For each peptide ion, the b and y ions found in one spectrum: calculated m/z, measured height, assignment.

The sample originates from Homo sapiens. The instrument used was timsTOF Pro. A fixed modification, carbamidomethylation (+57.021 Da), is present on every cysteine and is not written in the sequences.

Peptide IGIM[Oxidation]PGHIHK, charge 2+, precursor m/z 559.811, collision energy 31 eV
mass=284.172, int=7, annotation=y(2)+
mass=431.232, int=76, annotation=b(4)+
mass=534.315, int=67, annotation=y(4)+
mass=591.336, int=41, annotation=y(5)+
mass=688.389, int=100, annotation=y(6)+
mass=722.365, int=90, annotation=b(7)+
mass=835.424, int=34, annotation=y(7)+
mass=835.449, int=45, annotation=b(8)+
mass=948.508, int=15, annotation=y(8)+

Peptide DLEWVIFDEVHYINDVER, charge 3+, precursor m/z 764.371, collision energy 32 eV
mass=358.161, int=67, annotation=b(3)+
mass=523.257, int=43, annotation=y(8)++
mass=544.240, int=47, annotation=b(4)+
mass=632.300, int=60, annotation=y(5)+
mass=768.360, int=47, annotation=y(12)++
mass=824.902, int=100, annotation=y(13)++
mass=874.436, int=74, annotation=y(14)++
mass=908.447, int=37, annotation=y(7)+
mass=967.476, int=52, annotation=y(15)++

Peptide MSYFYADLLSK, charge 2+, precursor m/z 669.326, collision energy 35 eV
mass=219.080, int=62, annotation=b(2)+
mass=347.229, int=76, annotation=y(3)+
mass=382.143, int=55, annotation=b(3)+
mass=529.212, int=100, annotation=b(4)+
mass=575.340, int=71, annotation=y(5)+
mass=646.377, int=57, annotation=y(6)+
mass=809.440, int=95, annotation=y(7)+
mass=956.509, int=29, annotation=y(8)+
mass=1119.572, int=40, annotation=y(9)+
mass=1206.604, int=80, annotation=y(10)+

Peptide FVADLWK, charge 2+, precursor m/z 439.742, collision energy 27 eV
mass=247.144, int=23, annotation=b(2)+
mass=333.192, int=42, annotation=y(2)+
mass=446.276, int=41, annotation=y(3)+
mass=546.292, int=9, annotation=b(5)+
mass=561.303, int=33, annotation=y(4)+
mass=632.340, int=100, annotation=y(5)+
mass=731.409, int=62, annotation=y(6)+

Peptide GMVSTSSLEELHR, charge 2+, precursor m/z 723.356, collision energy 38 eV
mass=425.262, int=67, annotation=y(3)+
mass=554.305, int=100, annotation=y(4)+
mass=683.347, int=99, annotation=y(5)+
mass=796.431, int=80, annotation=y(6)+
mass=883.463, int=71, annotation=y(7)+
mass=970.495, int=64, annotation=y(8)+
mass=1071.543, int=53, annotation=y(9)+
mass=1158.575, int=64, annotation=y(10)+
mass=1257.643, int=53, annotation=y(11)+

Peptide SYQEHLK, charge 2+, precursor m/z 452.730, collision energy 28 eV
mass=260.197, int=100, annotation=y(2)+
mass=397.256, int=66, annotation=y(3)+
mass=526.298, int=77, annotation=y(4)+
mass=645.263, int=65, annotation=b(5)+
mass=654.357, int=66, annotation=y(5)+
mass=817.420, int=35, annotation=y(6)+

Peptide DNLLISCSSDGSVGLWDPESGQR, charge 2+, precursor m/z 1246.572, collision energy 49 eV
mass=456.245, int=100, annotation=b(4)+
mass=569.329, int=82, annotation=b(5)+
mass=656.361, int=44, annotation=b(6)+
mass=673.326, int=76, annotation=y(6)+
mass=788.353, int=89, annotation=y(7)+
mass=1105.483, int=80, annotation=b(10)+
mass=1144.538, int=90, annotation=y(10)+
mass=1243.607, int=82, annotation=y(11)+
mass=1518.710, int=54, annotation=b(15)+

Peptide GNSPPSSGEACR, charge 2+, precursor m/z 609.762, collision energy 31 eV
mass=535.229, int=38, annotation=y(4)+
mass=592.251, int=51, annotation=y(5)+
mass=679.283, int=100, annotation=y(6)+
mass=766.315, int=65, annotation=y(7)+
mass=863.368, int=77, annotation=y(8)+
mass=960.420, int=28, annotation=y(9)+
mass=1047.452, int=46, annotation=y(10)+